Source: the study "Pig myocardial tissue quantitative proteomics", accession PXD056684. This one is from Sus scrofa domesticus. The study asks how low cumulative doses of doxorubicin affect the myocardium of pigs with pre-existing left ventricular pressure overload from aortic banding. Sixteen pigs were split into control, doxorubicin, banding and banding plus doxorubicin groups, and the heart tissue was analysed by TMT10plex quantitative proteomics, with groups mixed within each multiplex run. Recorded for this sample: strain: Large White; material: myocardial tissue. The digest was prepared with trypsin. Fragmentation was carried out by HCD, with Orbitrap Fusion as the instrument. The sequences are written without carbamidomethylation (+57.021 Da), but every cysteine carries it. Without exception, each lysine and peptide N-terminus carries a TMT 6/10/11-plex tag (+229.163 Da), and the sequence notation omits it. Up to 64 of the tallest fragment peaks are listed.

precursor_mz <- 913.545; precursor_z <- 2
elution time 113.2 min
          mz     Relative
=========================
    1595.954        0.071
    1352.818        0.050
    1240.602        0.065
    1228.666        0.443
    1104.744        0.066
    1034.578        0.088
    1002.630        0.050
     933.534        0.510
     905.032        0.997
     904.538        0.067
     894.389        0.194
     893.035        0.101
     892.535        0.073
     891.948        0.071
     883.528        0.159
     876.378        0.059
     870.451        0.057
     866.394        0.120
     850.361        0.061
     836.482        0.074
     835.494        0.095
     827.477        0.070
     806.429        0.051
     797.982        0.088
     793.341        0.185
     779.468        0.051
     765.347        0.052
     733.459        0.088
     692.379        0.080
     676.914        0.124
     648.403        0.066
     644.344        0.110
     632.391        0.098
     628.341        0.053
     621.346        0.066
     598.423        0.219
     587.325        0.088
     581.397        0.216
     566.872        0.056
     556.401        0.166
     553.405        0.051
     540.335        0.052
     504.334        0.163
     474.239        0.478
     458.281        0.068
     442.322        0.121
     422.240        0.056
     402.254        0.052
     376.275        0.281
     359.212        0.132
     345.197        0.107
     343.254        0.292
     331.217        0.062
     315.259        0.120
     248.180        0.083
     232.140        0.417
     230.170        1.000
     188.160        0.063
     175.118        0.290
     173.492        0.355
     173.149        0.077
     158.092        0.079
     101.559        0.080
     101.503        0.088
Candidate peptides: {"LVRPPVQIYGIEGR": "very strong, 99%"}
Modifications: only the fixed ones
Formula: C81[13C]4H141N22[15N]O21
Monoisotopic mass: 1825.0777 Da
Intensity explained: 49%
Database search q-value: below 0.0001
Neutral mass: 1825.075 Da
Order not fixed by the main ion series: P4-I8
Peaks accounted for:
y1-NH3	158.092
y1	175.118
tag ion	230.170
y2	232.140
a1	315.259
b1	343.254
internal PPVQ	422.240
b2	442.322
b8²⁺	566.872
b3-NH3	581.397
b3	598.423
b9²⁺	648.403
b10²⁺	676.914
b11²⁺	733.459
b12²⁺	797.982
prec-H2O²⁺	904.538
prec-NH3²⁺	905.032
b7-NH3	1002.630
y11	1228.666
b10	1352.818